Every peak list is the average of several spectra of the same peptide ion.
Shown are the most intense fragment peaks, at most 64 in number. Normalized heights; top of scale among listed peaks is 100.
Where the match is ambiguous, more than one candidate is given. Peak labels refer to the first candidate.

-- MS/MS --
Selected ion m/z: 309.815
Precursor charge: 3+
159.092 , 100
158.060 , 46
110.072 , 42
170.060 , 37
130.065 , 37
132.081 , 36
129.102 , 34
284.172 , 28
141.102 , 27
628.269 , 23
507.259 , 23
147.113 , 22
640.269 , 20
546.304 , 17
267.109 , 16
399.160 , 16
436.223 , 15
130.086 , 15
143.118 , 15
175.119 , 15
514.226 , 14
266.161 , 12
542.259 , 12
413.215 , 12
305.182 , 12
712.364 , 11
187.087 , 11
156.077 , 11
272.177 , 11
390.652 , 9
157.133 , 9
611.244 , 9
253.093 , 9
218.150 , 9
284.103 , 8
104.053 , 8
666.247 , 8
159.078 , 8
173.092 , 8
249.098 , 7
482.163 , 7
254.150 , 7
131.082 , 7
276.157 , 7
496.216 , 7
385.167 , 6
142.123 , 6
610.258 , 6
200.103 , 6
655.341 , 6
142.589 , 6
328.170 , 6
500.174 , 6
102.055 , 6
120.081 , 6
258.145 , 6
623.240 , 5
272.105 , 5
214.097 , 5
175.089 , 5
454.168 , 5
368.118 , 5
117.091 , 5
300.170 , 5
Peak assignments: y1 (147.11), y2 (284.17), y2^2 (142.59), y3^2 (200.10), y4 (514.23), y5 (628.27), b2 (300.17), y1-H2O (129.10), y1-NH3 (130.09), y2-H2O (266.16), y4-H2O (496.22), y5-H2O (610.26), y5-NH3 (611.24), y6-NH3^2 (399.16), a2 (272.18), internal DDH (368.12), internal NDDH (482.16), H immonium (110.07), W immonium (159.09)
Best match: LWNDDHK
Match confidence: confident, 99%
Chemical formula: C41H58N12O13
Backbone bonds with an ion: 5 of 6
From protein: Methylglyoxal reductase DkgA (dkgA, Q46857)
Protein positions: 77-83
Taxon: Escherichia coli
Order not fixed by the main ion series: L1-W2

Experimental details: In terms of species, the sample is from Escherichia coli. Which fragmentation method? HCD.